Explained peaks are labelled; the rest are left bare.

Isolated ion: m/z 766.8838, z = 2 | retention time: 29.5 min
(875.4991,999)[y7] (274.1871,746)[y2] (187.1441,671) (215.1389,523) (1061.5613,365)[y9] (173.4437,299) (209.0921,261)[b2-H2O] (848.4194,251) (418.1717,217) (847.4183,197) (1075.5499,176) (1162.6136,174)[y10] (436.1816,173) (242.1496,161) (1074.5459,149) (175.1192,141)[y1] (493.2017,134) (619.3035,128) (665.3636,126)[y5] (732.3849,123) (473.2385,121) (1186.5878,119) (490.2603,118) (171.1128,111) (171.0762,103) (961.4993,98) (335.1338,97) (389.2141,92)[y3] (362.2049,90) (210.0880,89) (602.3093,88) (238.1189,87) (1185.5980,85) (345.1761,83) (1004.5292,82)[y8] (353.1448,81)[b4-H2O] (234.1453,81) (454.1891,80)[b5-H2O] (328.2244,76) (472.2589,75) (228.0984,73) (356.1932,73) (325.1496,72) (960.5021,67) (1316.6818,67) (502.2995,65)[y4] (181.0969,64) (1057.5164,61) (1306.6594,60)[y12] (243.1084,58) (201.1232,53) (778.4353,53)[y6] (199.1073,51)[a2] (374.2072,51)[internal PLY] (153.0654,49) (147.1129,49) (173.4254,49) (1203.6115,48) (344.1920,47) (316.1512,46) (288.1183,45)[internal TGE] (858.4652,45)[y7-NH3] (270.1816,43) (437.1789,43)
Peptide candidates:
  EPGSTGEPLYLDVR (firm, 99%)
Modified residues: none | Molecular formula: C67H105N17O24 | Bond coverage: 11 of 13 | From protein: Pyruvate:ferredoxin oxidoreductase (pfo, Q183B6) | Location: 332-345
Likely co-fragmented peptide: TLLQNIDLEQQSK (2+, m/z 765.41): y1 147.1129, b2 215.1389, y2 234.1453, b3 328.2244, y3 362.2049, y4 490.2603, y5 619.3035, y6 732.3849, y7 847.4183, y8 960.5021, y9 1074.5459

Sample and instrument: The analysed material came from Clostridioides difficile 630. The sample: strain: 630; material: cell lysate; extract: RNA-bait pull-down eluate (streptavidin beads). Digestion enzyme: trypsin. MS instrument: Orbitrap Fusion | fragmentation: HCD.